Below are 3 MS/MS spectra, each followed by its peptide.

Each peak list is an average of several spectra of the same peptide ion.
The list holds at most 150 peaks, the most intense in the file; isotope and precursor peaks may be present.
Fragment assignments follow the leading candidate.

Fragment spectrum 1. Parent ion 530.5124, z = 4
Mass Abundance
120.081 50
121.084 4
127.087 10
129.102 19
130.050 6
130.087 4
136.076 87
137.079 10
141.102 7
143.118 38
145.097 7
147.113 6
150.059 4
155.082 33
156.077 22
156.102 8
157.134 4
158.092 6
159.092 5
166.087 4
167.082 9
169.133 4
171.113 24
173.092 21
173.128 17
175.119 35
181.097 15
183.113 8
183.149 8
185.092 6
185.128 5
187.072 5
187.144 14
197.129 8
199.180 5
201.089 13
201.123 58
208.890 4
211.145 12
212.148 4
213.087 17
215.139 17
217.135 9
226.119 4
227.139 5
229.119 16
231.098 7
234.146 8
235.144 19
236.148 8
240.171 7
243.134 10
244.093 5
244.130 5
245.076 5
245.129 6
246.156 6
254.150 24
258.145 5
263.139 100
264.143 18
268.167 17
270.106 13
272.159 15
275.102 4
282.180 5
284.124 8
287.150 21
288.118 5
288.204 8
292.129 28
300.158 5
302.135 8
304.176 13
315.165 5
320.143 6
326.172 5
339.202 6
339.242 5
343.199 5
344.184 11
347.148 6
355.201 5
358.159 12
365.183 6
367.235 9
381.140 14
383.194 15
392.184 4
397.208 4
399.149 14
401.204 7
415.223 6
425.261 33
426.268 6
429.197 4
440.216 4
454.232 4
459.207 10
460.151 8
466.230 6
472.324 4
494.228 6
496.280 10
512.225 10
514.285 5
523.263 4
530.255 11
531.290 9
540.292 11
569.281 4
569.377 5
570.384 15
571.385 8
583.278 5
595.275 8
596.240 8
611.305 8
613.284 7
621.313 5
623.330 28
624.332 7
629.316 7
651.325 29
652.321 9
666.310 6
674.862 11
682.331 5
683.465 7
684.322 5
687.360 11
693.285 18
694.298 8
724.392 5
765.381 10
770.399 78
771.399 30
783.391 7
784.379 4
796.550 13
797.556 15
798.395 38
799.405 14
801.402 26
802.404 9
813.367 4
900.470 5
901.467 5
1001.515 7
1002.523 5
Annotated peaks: 120.081 (Imm-F), 121.084 (Imm-F 13C), 136.076 (Imm-Y), 137.079 (Imm-Y 13C), 158.092 (y1-NH3), 175.119 (y1), 201.123 (a2), 229.119 (b2), 268.167 (internal-PGI), 284.124 (internal-AET-H2O), 288.204 (y2), 302.135 (internal-AET), 315.165 (internal-TVN), 339.202 (internal-PGIA), 344.184 (y5++), 392.184 (b3), 401.204 (y6++), 415.223 (internal-IAET), 425.261 (y3), 426.268 (y3 13C), 523.263 (y4-NH3), 540.292 (y4), 687.360 (y5), 783.391 (y6-H2O), 784.379 (y6-NH3), 801.402 (y6), 802.404 (y6 13C), 900.470 (y7), 901.467 (y7 13C), 1001.515 (y8), 1002.523 (y8 13C)
Interpretation: DIYQMPGIAETVNFDHIR
Confidence: fairly confident
Other possibilities: n/a
Protein: Glutathionyl-hydroquinone reductase YqjG (yqjG, P42620); Residues whose order the peaks leave open: D1-I2, Q4-E10

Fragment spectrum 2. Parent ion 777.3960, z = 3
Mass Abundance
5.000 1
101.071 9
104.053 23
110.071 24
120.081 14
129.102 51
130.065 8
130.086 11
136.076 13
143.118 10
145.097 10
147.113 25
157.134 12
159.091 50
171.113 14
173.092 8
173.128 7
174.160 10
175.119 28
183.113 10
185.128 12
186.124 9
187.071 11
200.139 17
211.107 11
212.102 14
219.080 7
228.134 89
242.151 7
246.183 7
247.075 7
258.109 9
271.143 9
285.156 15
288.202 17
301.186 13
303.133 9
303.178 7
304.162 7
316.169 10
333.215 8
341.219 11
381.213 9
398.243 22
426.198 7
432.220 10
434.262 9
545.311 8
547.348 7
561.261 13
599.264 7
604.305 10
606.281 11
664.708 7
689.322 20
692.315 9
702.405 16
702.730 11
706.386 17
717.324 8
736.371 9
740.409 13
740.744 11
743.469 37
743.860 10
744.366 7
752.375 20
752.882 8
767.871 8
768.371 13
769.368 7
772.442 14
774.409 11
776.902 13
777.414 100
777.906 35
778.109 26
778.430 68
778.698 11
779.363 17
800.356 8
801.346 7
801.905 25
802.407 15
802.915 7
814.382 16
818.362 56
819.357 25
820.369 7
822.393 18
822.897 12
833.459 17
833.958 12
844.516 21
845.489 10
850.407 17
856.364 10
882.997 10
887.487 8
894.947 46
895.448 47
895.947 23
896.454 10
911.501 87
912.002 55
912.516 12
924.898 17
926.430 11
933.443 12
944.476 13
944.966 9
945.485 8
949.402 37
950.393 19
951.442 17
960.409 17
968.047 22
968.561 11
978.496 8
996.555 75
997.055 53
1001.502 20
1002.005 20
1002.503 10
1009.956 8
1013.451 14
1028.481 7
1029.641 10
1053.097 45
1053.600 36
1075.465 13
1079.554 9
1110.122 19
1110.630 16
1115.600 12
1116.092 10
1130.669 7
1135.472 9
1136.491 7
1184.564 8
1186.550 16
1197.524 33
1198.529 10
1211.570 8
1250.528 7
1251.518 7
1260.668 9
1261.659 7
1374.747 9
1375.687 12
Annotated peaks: 101.071 (Imm-Q), 145.097 (a2), 159.091 (Imm-W), 173.092 (b2), 175.119 (y1), 212.102 (b3-H2O), 303.178 (y2), 426.198 (b5-NH3), 432.220 (y3), 604.305 (y5), 743.860 (y14-NH3++), 744.366 (y14-NH3++ 13C), 752.375 (y14++), 752.882 (y14++ 13C), 801.905 (y15++), 802.407 (y15++ 13C), 802.915 (y15++ 13C2), 845.489 (y7), 894.947 (y16++), 895.448 (y16++ 13C), 895.947 (y16++ 13C2), 896.454 (y16++ 13C3), 944.476 (y17++), 944.966 (y17++ 13C), 1001.502 (y18++), 1002.005 (y18++ 13C), 1002.503 (y18++ 13C2), 1079.554 (y20++), 1260.668 (y12), 1261.659 (y12 13C), 1375.687 (y13)
Interpretation: ATGVNVWVQDGSGVDKLTAEQR
Confidence: confident
Other possibilities: n/a
Protein: Uncharacterized protein YbcH (ybcH, P37325); Residues whose order the peaks leave open: A1-T2, G3-V4, G11-D15, K16-L17, T18-A19

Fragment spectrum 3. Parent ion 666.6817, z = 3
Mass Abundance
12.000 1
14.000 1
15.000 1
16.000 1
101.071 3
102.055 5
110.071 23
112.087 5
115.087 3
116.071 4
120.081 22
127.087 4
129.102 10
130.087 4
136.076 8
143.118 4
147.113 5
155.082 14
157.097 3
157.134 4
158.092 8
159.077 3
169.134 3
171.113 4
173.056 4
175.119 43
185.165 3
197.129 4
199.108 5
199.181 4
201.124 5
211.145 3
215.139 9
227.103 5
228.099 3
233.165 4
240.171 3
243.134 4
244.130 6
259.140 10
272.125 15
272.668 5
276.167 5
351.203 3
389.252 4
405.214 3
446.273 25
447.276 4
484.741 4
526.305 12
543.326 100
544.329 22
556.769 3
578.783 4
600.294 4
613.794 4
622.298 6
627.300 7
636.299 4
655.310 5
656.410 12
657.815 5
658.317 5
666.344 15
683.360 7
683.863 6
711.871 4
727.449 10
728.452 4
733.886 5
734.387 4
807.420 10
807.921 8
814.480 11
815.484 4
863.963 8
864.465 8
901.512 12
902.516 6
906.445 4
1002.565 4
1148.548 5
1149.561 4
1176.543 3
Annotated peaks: 112.087 (Imm-R-NH3), 120.081 (Imm-F), 127.087 (internal-PG-CO), 129.102 (internal-GV-CO), 143.118 (internal-GI-CO), 155.082 (internal-PG), 157.097 (internal-GV), 158.092 (y1-NH3), 159.077 (internal-SA), 171.113 (internal-GI), 175.119 (y1), 197.129 (internal-IT-H2O), 199.108 (internal-TP), 211.145 (internal-LP), 215.139 (internal-IT), 259.140 (y2-NH3), 276.167 (y2), 389.252 (y3), 446.273 (y4), 447.276 (y4 13C), 526.305 (y5-NH3), 543.326 (y5), 544.329 (y5 13C), 655.310 (b6), 656.410 (y6), 727.449 (y7), 728.452 (y7 13C), 814.480 (y8), 815.484 (y8 13C), 901.512 (y9), 902.516 (y9 13C), 1002.565 (y10)
Interpretation: DGVLFTPPFTSSALPGITR + a sodium ion in place of a proton (+21.982 Da) (site open)
Confidence: confident
Other possibilities: n/a
Protein: Branched-chain-amino-acid aminotransferase (ilvE, P0AB80)

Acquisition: Sampled organism(s): Escherichia coli. Peptide fragmentation: HCD.